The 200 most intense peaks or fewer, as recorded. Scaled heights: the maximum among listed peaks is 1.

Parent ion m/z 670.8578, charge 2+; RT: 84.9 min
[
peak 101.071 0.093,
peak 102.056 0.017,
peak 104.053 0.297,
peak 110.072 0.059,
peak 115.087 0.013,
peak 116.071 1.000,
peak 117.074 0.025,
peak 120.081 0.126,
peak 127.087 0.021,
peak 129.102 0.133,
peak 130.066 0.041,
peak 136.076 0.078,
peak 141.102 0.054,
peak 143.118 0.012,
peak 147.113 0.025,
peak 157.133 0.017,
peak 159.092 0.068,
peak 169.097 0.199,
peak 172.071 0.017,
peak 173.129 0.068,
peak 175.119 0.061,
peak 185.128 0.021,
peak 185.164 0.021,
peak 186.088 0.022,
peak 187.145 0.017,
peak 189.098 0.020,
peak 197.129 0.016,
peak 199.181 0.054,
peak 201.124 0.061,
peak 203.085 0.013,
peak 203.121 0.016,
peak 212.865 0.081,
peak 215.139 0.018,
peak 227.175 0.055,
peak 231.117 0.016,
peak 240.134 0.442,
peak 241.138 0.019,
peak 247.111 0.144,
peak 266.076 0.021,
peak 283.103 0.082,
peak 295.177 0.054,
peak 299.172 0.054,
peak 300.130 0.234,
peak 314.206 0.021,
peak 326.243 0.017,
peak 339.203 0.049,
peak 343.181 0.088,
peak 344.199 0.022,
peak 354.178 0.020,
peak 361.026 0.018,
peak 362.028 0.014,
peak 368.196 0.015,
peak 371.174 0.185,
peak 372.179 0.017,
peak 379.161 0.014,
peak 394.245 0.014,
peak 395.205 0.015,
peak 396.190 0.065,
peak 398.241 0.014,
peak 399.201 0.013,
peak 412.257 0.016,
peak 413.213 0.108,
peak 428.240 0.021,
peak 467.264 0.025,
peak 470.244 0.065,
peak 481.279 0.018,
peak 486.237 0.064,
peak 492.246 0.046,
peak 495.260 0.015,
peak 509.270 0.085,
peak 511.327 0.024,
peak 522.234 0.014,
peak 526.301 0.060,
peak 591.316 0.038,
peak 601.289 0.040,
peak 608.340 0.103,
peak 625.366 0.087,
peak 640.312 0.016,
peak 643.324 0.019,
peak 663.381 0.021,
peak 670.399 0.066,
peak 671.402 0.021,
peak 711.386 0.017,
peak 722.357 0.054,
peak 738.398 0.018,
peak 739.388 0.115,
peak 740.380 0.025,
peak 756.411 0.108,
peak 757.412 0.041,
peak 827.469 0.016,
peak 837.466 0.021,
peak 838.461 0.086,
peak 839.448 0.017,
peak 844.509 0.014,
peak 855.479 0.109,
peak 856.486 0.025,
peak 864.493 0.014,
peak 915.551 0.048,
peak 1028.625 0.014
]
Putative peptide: NGQLLVMVPAAMP - secure, 99%
Mass error: +1.4 ppm
Share of listed intensity explained: 69%
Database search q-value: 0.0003
Species: Dreissena polymorpha
Precursor neutral mass: 1339.701 Da
Stretches of unproven order: N1-G2, P9-A11
Labelled peaks:
101.071	imm. Q
104.053	imm. M
116.071	y1
117.074	y1 isotope
141.102	PA-CO internal
169.097	PA internal
172.071	b2
186.088	GQ internal
197.129	VP internal
199.181	LL-CO internal
203.085	AM internal
203.121	VM-CO internal
227.175	LL internal
231.117	VM internal
240.134	PAA internal
241.138	PAA internal isotope
247.111	y2
283.103	b3-NH3
299.172	GQL internal
300.130	b3
326.243	LLV internal
339.203	VPAA internal
344.199	LVM internal
371.174	y4-H2O
372.179	y4-H2O isotope
395.205	b4-H2O
396.190	b4-NH3
412.257	GQLL internal
413.213	b4
486.237	y5
509.270	b5-NH3
526.301	b5
608.340	b6-NH3
625.366	b6
738.398	b7-H2O
739.388	b7-NH3
756.411	b7
757.412	b7 isotope
837.466	b8-H2O
838.461	b8-NH3
855.479	b8
856.486	b8 isotope

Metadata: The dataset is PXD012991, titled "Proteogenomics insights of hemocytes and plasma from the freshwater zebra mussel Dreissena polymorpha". Sample origin: Dreissena polymorpha. Peptides were produced with trypsin as the protease. MS/MS acquired on Q Exactive.